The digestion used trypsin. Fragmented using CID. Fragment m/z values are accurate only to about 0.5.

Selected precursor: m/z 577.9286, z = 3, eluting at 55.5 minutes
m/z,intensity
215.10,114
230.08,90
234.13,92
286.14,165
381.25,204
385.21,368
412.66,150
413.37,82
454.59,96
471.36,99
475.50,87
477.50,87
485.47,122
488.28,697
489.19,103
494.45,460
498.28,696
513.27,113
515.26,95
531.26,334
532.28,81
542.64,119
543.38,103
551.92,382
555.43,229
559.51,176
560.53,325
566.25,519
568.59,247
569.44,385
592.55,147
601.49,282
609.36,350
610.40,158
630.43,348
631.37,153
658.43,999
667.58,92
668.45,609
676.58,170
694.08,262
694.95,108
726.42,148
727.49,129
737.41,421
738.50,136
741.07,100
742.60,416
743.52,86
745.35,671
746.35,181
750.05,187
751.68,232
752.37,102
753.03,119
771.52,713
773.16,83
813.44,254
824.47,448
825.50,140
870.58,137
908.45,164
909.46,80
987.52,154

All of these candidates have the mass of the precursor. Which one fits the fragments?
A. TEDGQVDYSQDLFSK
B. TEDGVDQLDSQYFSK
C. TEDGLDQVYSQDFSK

A. Matched b and y ions stand at 16 for A, 7 for B and 5 for C.

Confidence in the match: 0.99
Annotation:
b9²⁺: 498.28
b7: 745.35
y8²⁺ or y4: 494.45
y7: 824.47
y6: 737.41
y9²⁺: 551.92
b4-H2O: 385.21
y5: 609.36
b6: 630.43
b5: 531.26
y10²⁺: 601.49
y12²⁺: 694.08
y13²⁺: 751.68
y3: 381.25
b13²⁺: 750.05
b7 isotope: 746.35
b12²⁺: 676.58
b8: 908.45
y5 isotope: 610.40
y8: 987.52
b6 isotope: 631.37
y7²⁺: 412.66
y7 isotope: 825.50
y6 isotope: 738.50
b5-H2O: 513.27
y2: 234.13
b5 isotope: 532.28
b8 isotope: 909.46